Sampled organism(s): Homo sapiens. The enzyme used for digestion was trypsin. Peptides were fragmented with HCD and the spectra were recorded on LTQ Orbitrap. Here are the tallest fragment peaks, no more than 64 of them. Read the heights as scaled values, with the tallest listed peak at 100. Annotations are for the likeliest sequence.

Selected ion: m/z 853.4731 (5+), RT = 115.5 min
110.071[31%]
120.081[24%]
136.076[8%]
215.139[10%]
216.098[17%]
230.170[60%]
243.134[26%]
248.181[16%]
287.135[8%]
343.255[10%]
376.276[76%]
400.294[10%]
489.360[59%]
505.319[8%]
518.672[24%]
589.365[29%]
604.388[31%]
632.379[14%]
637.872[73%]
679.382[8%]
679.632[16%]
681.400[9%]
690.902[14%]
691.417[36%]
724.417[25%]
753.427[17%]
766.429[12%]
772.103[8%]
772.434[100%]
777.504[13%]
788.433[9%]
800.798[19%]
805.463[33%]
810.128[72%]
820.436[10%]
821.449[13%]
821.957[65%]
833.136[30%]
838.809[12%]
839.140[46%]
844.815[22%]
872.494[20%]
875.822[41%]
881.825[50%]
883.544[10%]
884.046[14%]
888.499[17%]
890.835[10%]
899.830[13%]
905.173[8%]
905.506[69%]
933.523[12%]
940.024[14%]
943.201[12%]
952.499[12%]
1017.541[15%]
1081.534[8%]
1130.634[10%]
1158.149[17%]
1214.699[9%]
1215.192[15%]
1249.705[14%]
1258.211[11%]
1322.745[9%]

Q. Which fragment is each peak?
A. 120.081 [immonium F], 215.139 [internal LE-CO], 216.098 [internal SQ], 230.170 [intact tag], 243.134 [internal LE], 287.135 [internal SQA], 343.255 [b1], 376.276 [y1], 400.294 [b3++], 489.360 [y2], 518.672 [b8+++], 589.365 [b10+++], 604.388 [y3], 632.379 [b11+++], 681.400 [b12+++], 691.417 [y4], 724.417 [b13+++], 753.427 [b14+++], 772.434 [b15+++], 777.504 [b8++], 788.433 [y5-NH3], 805.463 [y5], 810.128 [b16+++], 839.140 [b17+++], 881.825 [b18+++], 883.544 [b10++], 884.046 [b10++ isotope], 888.499 [y6-CH4SO], 905.506 [b19+++], 943.201 [b20+++], 952.499 [y6], 1017.541 [y7-CH4SO], 1081.534 [y7], 1130.634 [y8-CH4SO], 1158.149 [b15++], 1214.699 [b16++], 1215.192 [b16++ isotope], 1258.211 [b17++]

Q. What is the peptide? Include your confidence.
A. (+229.16)-IVK(+229.16)PNGEK(+229.16)PDEFESGISQALLELEM(+15.99)NSDLK(+229.16)
Probability: 99%

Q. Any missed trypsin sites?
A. No.